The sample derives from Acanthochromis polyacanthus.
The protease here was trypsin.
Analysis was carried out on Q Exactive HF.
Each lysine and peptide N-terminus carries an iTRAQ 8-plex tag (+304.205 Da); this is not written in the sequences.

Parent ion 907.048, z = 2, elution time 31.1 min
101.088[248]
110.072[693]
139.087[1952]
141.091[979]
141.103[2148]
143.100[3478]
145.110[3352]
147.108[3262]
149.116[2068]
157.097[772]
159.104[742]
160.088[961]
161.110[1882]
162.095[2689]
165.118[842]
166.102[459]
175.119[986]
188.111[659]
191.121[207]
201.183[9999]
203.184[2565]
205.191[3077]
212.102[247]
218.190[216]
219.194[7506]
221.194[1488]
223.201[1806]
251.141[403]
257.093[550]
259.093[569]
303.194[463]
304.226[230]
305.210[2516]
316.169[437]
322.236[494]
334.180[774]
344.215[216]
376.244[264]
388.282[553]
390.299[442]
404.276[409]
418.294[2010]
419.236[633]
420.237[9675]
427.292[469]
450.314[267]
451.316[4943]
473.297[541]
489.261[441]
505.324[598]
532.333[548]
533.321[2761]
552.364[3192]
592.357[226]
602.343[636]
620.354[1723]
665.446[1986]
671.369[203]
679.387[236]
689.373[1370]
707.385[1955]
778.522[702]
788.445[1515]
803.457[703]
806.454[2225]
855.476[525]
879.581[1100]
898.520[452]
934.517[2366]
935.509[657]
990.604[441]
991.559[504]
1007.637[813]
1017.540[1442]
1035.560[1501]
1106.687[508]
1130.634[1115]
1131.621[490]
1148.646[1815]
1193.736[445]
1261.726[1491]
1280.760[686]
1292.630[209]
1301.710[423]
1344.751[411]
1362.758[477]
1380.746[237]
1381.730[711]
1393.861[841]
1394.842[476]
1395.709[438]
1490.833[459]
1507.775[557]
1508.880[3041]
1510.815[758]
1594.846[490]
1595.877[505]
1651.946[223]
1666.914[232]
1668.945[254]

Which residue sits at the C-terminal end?
That is lysine (K).

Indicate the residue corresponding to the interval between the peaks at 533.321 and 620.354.
They sit 87.033 apart, and that matches serine (S) (residue mass 87.032).

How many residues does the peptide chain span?
Peptide length = 11 residues.

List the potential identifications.
DLSSVQTLLTK 99%

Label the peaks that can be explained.
305.210 whole tag; 420.237 b1; 451.316 y1; 505.324 a2; 533.321 b2; 552.364 y2; 592.357 a3; 602.343 b3-18; 620.354 b3; 665.446 y3; 679.387 a4; 689.373 b4-18; 707.385 b4; 778.522 y4; 788.445 b5-18; 806.454 b5; 879.581 y5; 934.517 b6; 990.604 y6-17; 1007.637 y6; 1017.540 b7-18; 1035.560 b7; 1130.634 b8-18; 1131.621 b8-17; 1148.646 b8; 1193.736 y8; 1261.726 b9; 1280.760 y9; 1344.751 b10-18; 1362.758 b10; 1393.861 y10